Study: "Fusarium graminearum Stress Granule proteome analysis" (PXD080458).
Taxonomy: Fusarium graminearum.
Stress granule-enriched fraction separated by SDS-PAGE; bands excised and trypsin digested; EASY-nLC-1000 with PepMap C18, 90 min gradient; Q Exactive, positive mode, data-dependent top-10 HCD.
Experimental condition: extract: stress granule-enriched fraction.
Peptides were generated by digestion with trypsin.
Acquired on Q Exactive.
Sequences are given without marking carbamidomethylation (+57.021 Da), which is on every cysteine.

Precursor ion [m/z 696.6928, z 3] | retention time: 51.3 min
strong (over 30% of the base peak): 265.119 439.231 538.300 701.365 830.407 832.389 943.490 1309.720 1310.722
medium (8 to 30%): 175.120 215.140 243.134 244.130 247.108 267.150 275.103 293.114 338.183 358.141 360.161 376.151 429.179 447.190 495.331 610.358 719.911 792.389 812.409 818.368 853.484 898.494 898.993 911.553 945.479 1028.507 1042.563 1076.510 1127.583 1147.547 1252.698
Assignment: EYTAADKGPLVLEYVTYR
Match confidence: almost certain, 99%
Modified residues: none; Molecular formula: C96H146N22O30; Calculated monoisotopic mass: 2087.0575 Da; Precursor error: -0.5 ppm; Intensity explained: 76%; Bond coverage: 11 of 17; Species: Gibberella zeae
Fragment matches: y_5+ 701.365; y_6+ 830.407; y_7+ 943.490; a_2+ 265.119; y_11+ M+1 1310.722; y_4+ 538.300; y_3+ 439.231; y_11+ 1309.720; y_10+ 1252.698; y_16++ M+1 898.993; b_8-H2O+ 818.368; y_8+ 1042.563; b_3-H2O+ 376.151; b_10-H2O+ 1028.507; y_1+ 175.120; b_2+ 293.114; int. LE 243.134; b_2-H2O+ 275.103; b_4-H2O+ 447.190; int. DK 244.130; y_16++ 898.494; y_2+ 338.183; b_11-H2O+ 1127.583; int. LE-CO 215.140